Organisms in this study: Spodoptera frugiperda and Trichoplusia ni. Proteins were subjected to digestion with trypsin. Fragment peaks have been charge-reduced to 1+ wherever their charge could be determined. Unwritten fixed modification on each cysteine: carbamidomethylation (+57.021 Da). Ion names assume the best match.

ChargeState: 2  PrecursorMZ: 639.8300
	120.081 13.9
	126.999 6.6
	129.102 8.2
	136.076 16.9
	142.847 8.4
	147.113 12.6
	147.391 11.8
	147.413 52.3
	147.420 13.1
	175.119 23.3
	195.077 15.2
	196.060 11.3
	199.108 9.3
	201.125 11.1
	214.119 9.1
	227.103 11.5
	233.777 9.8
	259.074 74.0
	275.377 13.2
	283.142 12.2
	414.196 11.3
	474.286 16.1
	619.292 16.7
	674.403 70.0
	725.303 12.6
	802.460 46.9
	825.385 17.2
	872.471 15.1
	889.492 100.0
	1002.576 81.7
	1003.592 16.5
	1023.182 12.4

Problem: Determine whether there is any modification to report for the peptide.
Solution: Yes, it bears oxidation on M2.

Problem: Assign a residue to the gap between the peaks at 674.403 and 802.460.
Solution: The difference is 128.057, which corresponds to glutamine (Q), residue mass 128.059.

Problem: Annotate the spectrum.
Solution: 889.49: y7, 1002.58: y8, 259.07: b2-H2O, 674.40: y5, 802.46: y6, 175.12: y1, 474.29: y3, 872.47: y7-NH3, 201.13: int LS

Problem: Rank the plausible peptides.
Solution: EM[+15.9949]LSQSLLWR, probability 99%